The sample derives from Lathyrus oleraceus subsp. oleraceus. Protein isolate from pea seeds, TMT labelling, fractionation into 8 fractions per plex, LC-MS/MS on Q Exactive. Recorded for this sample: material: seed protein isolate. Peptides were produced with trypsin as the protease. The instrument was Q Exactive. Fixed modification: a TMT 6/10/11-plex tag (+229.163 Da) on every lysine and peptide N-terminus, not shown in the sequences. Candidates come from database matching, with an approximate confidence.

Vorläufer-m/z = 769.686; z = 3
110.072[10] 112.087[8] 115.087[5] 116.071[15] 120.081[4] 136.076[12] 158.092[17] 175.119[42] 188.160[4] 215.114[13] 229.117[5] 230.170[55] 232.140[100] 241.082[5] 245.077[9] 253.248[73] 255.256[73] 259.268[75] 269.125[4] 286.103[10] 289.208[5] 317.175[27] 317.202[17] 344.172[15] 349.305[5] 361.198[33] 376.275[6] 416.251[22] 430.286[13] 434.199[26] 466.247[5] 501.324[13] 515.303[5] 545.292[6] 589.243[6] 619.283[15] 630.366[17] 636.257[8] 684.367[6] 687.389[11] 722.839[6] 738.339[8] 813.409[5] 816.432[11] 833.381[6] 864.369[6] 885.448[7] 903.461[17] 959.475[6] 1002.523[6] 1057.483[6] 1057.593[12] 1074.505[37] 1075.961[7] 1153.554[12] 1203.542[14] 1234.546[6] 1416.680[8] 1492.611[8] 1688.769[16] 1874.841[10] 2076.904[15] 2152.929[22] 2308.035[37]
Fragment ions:
175.12	y1
361.20	y2
619.28	y4
416.25	b1
545.29	b2
959.48	b5
1074.51	b6
1203.54	b7
1688.77	b11
158.09	y1-NH3
344.17	y2-NH3
684.37	b3-NH3
813.41	b4-NH3
1057.48	b6-NH3
112.09	imm. R-NH3
230.17	cleaved tag
Sequences that fit:
#1 WEREEDEEQVEEEWR, probability 0.99
Elemental formula: C96[13C]4H144N25[15N]O37 | Explained intensity: 28% | Bond coverage: 8 of 14 | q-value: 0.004 | Measured neutral mass: 2306.036 Da